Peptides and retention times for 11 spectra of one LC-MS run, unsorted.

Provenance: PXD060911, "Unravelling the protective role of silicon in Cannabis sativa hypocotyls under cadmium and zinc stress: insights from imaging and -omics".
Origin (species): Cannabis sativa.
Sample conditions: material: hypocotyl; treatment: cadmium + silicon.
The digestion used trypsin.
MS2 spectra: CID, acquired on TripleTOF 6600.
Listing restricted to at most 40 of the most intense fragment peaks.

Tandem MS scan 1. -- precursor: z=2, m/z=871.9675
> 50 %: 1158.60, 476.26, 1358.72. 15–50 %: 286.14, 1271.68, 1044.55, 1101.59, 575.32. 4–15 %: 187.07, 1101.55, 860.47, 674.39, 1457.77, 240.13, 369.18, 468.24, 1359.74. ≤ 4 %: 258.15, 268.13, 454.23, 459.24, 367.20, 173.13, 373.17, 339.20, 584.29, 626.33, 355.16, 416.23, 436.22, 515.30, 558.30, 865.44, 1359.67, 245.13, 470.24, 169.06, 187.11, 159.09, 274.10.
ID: EGVVSLGGPSWVVPFGR (almost certain, 99%)
What each peak is:
- immonium W, 159.09
- b2-H2O, 169.06
- b2, 187.07
- VS internal, 187.11
- a3, 258.15
- b3-H2O, 268.13
- b3, 286.14
- b4-H2O, 367.20
- b5-H2O, 454.23
- y4-NH3, 459.24
- y4, 476.26
- y5-NH3, 558.30
- y5, 575.32
- y6, 674.39
- y7, 860.47
- b10-H2O, 865.44
- y9, 1044.55
- y10, 1101.59
- y11, 1158.60
- y12, 1271.68
- y13, 1358.72
- y14, 1457.77
tR = 61.1 min

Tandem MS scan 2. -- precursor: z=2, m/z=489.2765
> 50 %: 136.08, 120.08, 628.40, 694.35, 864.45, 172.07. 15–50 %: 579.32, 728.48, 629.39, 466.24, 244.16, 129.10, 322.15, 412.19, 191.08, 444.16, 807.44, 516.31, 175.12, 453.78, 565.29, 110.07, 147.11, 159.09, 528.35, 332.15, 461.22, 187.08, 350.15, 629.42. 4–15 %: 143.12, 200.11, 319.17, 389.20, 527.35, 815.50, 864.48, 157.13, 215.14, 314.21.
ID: YWTIVAPK (highly likely, 95%)
What each peak is:
- y1-H2O, 129.10
- immonium Y, 136.08
- y1, 147.11
- immonium W, 159.09
- y2, 244.16
- a2, 322.15
- b2, 350.15
- y5, 527.35
- y6, 628.40
tR = 38.0 min

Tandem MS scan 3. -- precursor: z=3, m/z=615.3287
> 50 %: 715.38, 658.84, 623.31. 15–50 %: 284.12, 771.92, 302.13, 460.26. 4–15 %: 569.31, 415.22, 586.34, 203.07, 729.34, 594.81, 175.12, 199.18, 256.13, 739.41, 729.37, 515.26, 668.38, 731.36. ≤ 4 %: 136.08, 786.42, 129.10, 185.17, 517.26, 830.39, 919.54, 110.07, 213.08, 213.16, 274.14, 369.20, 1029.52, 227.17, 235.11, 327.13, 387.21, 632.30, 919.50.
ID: DSVILAGGPDYAVPTGRR (almost certain, 99%)
What each peak is:
- immonium Y, 136.08
- y1, 175.12
- IL-CO internal, 199.18
- b2, 203.07
- VI internal, 213.16
- IL internal, 227.17
- YA internal, 235.11
- a3, 274.14
- b3-H2O, 284.12
- b3, 302.13
- GGPD internal, 327.13
- b4, 415.22
- y8++, 460.26
- y5-NH3, 569.31
- y5, 586.34
- y11++, 594.81
- y12++, 623.31
- y13++, 658.84
- y6-NH3, 668.38
- y14++, 715.38
- y7-NH3, 739.41
- y15++, 771.92
- y8, 919.50
tR = 36.2 min

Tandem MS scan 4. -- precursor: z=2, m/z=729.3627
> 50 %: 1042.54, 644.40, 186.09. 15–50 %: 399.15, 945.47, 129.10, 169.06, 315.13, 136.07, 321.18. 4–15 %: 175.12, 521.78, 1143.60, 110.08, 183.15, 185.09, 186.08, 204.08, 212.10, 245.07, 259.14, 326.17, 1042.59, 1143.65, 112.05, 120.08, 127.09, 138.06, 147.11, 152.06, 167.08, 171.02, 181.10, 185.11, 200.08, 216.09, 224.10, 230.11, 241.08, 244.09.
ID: GQETPGEDPLLSSK (almost certain, 99%)
What each peak is:
- y1-H2O, 129.10
- y1, 147.11
- b2-NH3, 169.06
- b2, 186.09
- b3, 315.13
- y3, 321.18
- DPL internal, 326.17
- b4-NH3, 399.15
- y10++, 521.78
- y6, 644.40
- y9, 945.47
- y10, 1042.54
- y11, 1143.60
tR = 27.6 min

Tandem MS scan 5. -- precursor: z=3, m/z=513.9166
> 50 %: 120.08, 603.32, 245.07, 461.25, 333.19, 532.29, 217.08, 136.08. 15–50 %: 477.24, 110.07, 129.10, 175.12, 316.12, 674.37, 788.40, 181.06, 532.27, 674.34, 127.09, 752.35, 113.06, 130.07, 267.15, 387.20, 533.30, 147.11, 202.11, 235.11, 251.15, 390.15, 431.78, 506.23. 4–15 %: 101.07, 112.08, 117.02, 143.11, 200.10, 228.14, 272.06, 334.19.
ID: DEAFFAANAAAQASR (almost certain, 99%)
What each peak is:
- immonium F, 120.08
- y1, 175.12
- AQ internal, 200.10
- a2, 217.08
- b2, 245.07
- b3, 316.12
- y3, 333.19
- y4, 461.25
- y5, 532.29
- y6, 603.32
- y8, 788.40
tR = 39.7 min

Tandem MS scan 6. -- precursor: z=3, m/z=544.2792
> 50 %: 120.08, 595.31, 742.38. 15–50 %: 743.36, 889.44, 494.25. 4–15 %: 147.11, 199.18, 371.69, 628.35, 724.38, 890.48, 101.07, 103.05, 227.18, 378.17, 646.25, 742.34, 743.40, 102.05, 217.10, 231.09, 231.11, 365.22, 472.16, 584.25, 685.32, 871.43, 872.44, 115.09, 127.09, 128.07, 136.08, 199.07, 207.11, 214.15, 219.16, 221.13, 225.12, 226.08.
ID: LLQGSENFFTEFAK (almost certain, 99%)
What each peak is:
- immonium Q, 101.07
- immonium F, 120.08
- y1, 147.11
- a2, 199.18
- b2, 227.18
- y3, 365.22
- y6++, 371.69
- y4, 494.25
- y5, 595.31
- y6-H2O, 724.38
- b7, 742.38
- b8-H2O, 871.43
- y7-NH3, 872.44
- b8, 889.44
tR = 56.2 min

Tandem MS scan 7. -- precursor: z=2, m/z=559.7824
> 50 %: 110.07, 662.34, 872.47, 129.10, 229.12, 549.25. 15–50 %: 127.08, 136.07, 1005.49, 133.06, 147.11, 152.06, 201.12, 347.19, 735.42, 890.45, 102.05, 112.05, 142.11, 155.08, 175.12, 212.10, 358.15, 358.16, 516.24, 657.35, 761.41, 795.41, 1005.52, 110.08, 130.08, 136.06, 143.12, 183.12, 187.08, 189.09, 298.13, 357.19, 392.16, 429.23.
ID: IDEVLSDAEK (almost certain, 99%)
What each peak is:
- y1-NH3, 130.08
- y1, 147.11
- a2, 201.12
- b2, 229.12
- y3, 347.19
- b3, 358.16
- EVLS internal, 429.23
- y5, 549.25
- b6, 657.35
- y6, 662.34
- y7, 761.41
- y8, 890.45
- y9, 1005.49
tR = 25.0 min

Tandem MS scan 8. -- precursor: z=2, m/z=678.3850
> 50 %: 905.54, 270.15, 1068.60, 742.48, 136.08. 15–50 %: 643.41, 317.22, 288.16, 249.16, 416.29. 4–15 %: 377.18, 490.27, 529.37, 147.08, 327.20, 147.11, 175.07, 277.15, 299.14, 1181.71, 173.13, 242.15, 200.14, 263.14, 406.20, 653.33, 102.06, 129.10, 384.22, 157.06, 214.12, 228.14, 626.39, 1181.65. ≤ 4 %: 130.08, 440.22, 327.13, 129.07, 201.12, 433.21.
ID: SSLYYVNLVGIK (almost certain, 99%)
What each peak is:
- y1-H2O, 129.10
- y1-NH3, 130.08
- immonium Y, 136.08
- a2, 147.08
- y1, 147.11
- b2-H2O, 157.06
- SL-CO internal, 173.13
- b2, 175.07
- SL internal, 201.12
- VN internal, 214.12
- YV internal, 263.14
- b3-H2O, 270.15
- b3, 288.16
- YY-CO internal, 299.14
- y3, 317.22
- YY internal, 327.13
- YVN internal, 377.18
- NLVG internal, 384.22
- y4, 416.29
- LYY internal, 440.22
- y5, 529.37
- y6, 643.41
- y7, 742.48
- y8, 905.54
- y9, 1068.60
tR = 50.4 min

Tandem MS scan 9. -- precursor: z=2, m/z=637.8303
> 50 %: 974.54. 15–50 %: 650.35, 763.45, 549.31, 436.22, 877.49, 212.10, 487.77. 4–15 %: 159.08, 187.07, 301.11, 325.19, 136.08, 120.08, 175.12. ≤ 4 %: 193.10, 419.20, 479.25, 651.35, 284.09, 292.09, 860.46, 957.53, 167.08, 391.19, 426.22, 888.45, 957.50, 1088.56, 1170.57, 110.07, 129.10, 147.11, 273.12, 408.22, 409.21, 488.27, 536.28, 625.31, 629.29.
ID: DANPNLTLGGFR (almost certain, 99%)
What each peak is:
- immonium F, 120.08
- a2, 159.08
- y1, 175.12
- b2, 187.07
- NP internal, 212.10
- a3, 273.12
- b3-NH3, 284.09
- b3, 301.11
- PNL internal, 325.19
- y4-NH3, 419.20
- y4, 436.22
- y9-NH3++, 479.25
- y9++, 487.77
- y10-NH3++, 536.28
- y5, 549.31
- b6, 625.31
- y6, 650.35
- y7, 763.45
- y8-NH3, 860.46
- y8, 877.49
- y9-NH3, 957.53
- y9, 974.54
tR = 41.0 min

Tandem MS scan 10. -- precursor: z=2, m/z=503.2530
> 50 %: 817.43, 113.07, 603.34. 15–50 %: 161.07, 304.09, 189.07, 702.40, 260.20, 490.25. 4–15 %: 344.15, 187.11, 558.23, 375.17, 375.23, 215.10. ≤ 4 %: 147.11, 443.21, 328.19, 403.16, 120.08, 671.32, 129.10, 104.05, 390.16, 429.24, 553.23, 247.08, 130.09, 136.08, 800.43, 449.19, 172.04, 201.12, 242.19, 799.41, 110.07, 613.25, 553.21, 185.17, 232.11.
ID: GMDVIDDIK (almost certain, 99%)
What each peak is:
- immonium M, 104.05
- y1-H2O, 129.10
- y1-NH3, 130.09
- y1, 147.11
- a2, 161.07
- DV-CO internal, 187.11
- b2, 189.07
- DV internal, 215.10
- MD internal, 247.08
- y2, 260.20
- b3, 304.09
- DVI internal, 328.19
- IDD internal, 344.15
- a4, 375.17
- y3, 375.23
- b4, 403.16
- DVID internal, 443.21
- y4, 490.25
- y5, 603.34
- y6, 702.40
- y7-H2O, 799.41
- y7, 817.43
tR = 37.6 min

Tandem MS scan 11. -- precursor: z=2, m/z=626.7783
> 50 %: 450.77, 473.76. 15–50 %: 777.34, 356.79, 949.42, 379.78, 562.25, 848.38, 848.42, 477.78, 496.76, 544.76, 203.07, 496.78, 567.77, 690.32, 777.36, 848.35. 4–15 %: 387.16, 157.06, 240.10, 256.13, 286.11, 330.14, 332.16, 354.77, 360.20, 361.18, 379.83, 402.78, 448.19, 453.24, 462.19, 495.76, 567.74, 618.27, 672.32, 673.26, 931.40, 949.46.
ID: DSTTASQSDANR (almost certain, 99%)
What each peak is:
- b2, 203.07
- b3-H2O, 286.11
- y3, 360.20
- b4-H2O, 387.16
- y5, 562.25
- precursor-NH3++, 618.27
- y6-H2O, 672.32
- b7-H2O, 673.26
- y6, 690.32
- y7, 777.34
- y8, 848.38
- y9-H2O, 931.40
- y9, 949.42
tR = 8.5 min